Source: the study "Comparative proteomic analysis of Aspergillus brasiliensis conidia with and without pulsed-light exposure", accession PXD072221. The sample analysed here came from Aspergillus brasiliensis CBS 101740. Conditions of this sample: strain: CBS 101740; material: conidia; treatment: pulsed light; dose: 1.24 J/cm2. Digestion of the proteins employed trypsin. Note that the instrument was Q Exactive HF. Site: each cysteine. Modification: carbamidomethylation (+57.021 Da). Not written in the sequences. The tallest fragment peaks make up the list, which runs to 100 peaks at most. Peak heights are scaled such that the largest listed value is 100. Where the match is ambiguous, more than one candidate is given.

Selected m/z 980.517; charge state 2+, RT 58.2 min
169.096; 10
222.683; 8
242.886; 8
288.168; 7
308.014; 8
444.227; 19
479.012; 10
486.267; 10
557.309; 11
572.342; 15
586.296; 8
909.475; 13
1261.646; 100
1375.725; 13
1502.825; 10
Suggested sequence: AAPAFQIPADKYDALVNR 0.90
Modifications: none | Chemical formula: C89H138N24O26 | Calculated mass: 1959.0214 Da | Source protein: malate dehydrogenase (ASPBRDRAFT_67945, A0A1L9UC22) | Precursor neutral mass: 1959.019 Da
Interpreted peaks: 572.342 -> y5 | 1261.646 -> y11 | 909.475 -> y16++ | 586.296 -> b6 | 169.096 -> internal AP | 486.267 -> internal FQIP | 557.309 -> internal PAFQI